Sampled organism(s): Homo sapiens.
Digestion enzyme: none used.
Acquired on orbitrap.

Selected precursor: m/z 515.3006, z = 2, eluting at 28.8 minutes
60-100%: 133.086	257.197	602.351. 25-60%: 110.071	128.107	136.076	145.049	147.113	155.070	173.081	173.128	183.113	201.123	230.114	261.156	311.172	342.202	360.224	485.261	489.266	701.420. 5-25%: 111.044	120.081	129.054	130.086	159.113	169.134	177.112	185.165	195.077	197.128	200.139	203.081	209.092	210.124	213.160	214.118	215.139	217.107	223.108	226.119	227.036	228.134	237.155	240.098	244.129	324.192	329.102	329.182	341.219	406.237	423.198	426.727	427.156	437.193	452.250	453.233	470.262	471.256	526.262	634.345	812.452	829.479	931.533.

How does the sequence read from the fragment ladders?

Neutral mass 1028.587 Da (precursor m/z 515.3006, 2+).

y ions: C-terminus first, starting mass water plus a proton (19.018):
y1 147.113: +128.095 = K
y2 261.156: +114.043 = N
y3 360.224: +99.068 = V
y4 489.266: +129.042 = E
y5 602.351: +113.085 = L/I
y6 701.420: +99.069 = V
y7 829.479: +128.059 = Q
Intact peptide (MH+) less the final y ion: 200.11 = a gap that may be L/I + S, or T + V (this step gives no order)

b series, reading in from the N-terminus, initial value a proton (1.007):
b2 201.123: +200.116 = a gap that may be L/I + S, or T + V (this step gives no order)
b3 329.182: +128.059 = Q

Together the steps give (200.116 Da)QVLEVNK, with each open stretch written as its mass. Each L may be isoleucine.

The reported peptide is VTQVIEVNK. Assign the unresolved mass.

VT accounts for the 200.116 gap (calc. 200.116).
Total: 1028.587 Da calculated, 1028.587 Da from the precursor.

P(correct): 0.99
Fragment ions:
m/z 130.086: y1-NH3
m/z 147.113: y1
m/z 173.128: a2
m/z 183.113: b2-H2O
m/z 201.123: b2
m/z 244.129: y2-NH3
m/z 261.156: y2
m/z 311.172: b3-H2O
m/z 324.192: internal VIE-H2O
m/z 329.182: b3
m/z 341.219: internal QVI
m/z 342.202: internal VIE
m/z 360.224: y3
m/z 406.237: y7-H2O(2+)
m/z 470.262: internal QVIE
m/z 471.256: y4-H2O
m/z 489.266: y4
m/z 602.351: y5
m/z 701.420: y6
m/z 812.452: y7-NH3
m/z 829.479: y7